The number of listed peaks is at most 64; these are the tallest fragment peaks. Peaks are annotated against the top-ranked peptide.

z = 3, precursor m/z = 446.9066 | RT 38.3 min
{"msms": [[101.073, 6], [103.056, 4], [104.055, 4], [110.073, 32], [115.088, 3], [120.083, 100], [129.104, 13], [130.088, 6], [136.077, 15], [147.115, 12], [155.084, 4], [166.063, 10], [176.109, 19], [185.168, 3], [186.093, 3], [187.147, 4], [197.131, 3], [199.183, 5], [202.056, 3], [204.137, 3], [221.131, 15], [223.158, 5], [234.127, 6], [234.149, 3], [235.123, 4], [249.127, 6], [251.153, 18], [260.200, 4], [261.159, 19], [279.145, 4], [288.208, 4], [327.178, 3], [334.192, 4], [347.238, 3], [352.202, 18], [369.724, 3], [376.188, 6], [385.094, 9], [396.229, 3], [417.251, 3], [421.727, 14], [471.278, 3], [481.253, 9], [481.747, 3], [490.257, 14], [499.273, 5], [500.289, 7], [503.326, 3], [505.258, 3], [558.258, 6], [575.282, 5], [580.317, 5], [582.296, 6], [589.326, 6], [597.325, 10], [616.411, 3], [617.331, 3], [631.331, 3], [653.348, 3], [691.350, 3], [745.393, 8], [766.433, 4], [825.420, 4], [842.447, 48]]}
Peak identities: immonium Q 101.073, immonium M 104.055, immonium Y 136.077, y2 288.208, y3 417.251, b4 500.289, y4 580.317, b5 631.331, y5-NH3 691.350
Rank 1: LRTEMQYELR
Reliability: good
Modifications: none
Formula: C57H95N17O18S
Theoretical neutral mass: 1337.6762 Da
Error: +16.3 ppm
Bond coverage: 5 of 9
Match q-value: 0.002
Order not fixed by the main ion series: L1-E4, L9-R10
Apparently also in the isolation window: FTIHPGIQADGGK, 3+, precursor 447.58. Ions: y1 147.115, y2 204.137, b2 249.127, y3 261.159, y4 376.188, b4 499.273, y6 575.282, b6 653.348, y8 745.393, b7 766.433, y9 842.447

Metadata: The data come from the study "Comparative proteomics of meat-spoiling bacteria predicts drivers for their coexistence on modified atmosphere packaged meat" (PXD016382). Recorded for this sample: material: bacterial cells; medium: meat simulation medium; time: exponential growth phase. The peptides come from proteins digested with trypsin. The measurements used Q Exactive HF-X as the mass spectrometer and HCD for fragmentation.